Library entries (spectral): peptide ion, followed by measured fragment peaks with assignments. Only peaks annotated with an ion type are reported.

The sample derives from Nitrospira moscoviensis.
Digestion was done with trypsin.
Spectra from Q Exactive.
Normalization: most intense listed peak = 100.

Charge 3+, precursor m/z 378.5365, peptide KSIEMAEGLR
84.045[26.4] "imm(E-H2O)"
84.081[61.1] "imm(K-NH3)"
86.097[99.2] "imm(L/I)"
102.055[33.3] "imm(E)"
104.053[30.6] "imm(M)"
112.087[10.7] "imm(R-NH3)"
158.092[24.8] "y1-NH3+"
175.118[100.0] "y1+"
288.201[6.0] "y2+"
345.222[31.1] "y3+"
458.259[11.1] "b4+"
474.266[30.8] "y4+"
545.298[12.6] "y5+"
P(correct): 99%

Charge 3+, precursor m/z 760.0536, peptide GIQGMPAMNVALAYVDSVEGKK
169.096[66.7] "int PA"
171.112[39.4] "b2+"
186.087[51.3] "int QG"
186.122[27.1] "int GK"
214.117[17.0] "int NV"
246.090[22.9] "int MN"
285.154[11.9] "int NVA"
299.170[22.9] "b3+"
300.136[31.4] "int MPA"
317.126[33.2] "int QGM"
332.227[29.7] "y3+"
356.191[36.6] "b4+"
414.178[72.3] "int QGMP"
416.192[11.2] "int AMNV"
443.260[11.3] "y4-H2O+"
459.237[14.9] "a5+"
461.272[27.9] "y4+"
487.235[13.4] "b5+"
513.245[49.8] "int PAMNV"
556.291[9.8] "a6+"
560.336[9.8] "y5+"
567.256[22.6] "b6-NH3+"
584.283[25.8] "b6+"
647.369[45.0] "y6+"
762.396[45.6] "y7+"
861.463[38.5] "y8+"
896.456[23.7] "y17++"
1024.525[70.9] "y9+"
1095.560[89.0] "y10+"
1208.643[56.4] "y11+"
1279.683[100.0] "y12+"
1378.754[17.2] "y13+"
1492.802[22.9] "y14+"
P(correct): 99%